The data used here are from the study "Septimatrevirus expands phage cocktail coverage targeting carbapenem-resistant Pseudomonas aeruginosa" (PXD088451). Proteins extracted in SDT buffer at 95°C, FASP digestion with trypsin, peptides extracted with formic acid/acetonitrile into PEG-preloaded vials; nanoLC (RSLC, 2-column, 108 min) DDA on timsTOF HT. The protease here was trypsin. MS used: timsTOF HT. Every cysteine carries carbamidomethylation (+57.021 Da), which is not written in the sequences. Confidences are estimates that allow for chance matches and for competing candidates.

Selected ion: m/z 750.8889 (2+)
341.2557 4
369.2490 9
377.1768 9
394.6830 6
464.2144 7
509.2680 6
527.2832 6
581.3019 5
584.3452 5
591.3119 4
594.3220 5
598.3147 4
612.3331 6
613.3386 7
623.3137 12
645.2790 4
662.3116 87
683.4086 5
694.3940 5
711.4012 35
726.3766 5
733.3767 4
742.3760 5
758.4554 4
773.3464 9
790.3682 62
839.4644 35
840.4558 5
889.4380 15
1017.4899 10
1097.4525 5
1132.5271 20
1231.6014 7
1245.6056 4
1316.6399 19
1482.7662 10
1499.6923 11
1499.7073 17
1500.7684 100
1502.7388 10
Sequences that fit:
* AIALDQVQPTSN(+0.98)SR, 90%
PTMs: deamidation on N12
Chemical formula: C62H105N19O24
Explained intensity: 78%
Cleavages seen: 9 of 13
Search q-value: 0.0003
Measured neutral mass: 1499.763 Da
Matched peaks:
341.2557 a4
369.2490 b4
377.1768 y3
464.2144 y4
594.3220 b6-H2O
612.3331 b6
623.3137 y11(2+)
645.2790 y6-NH3
662.3116 y6
683.4086 a7
711.4012 b7
742.3760 parent-NH3(2+)
773.3464 y7-NH3
790.3682 y7
839.4644 b8
889.4380 y8
1017.4899 y9
1132.5271 y10
1245.6056 y11
1316.6399 y12
1500.7684 parent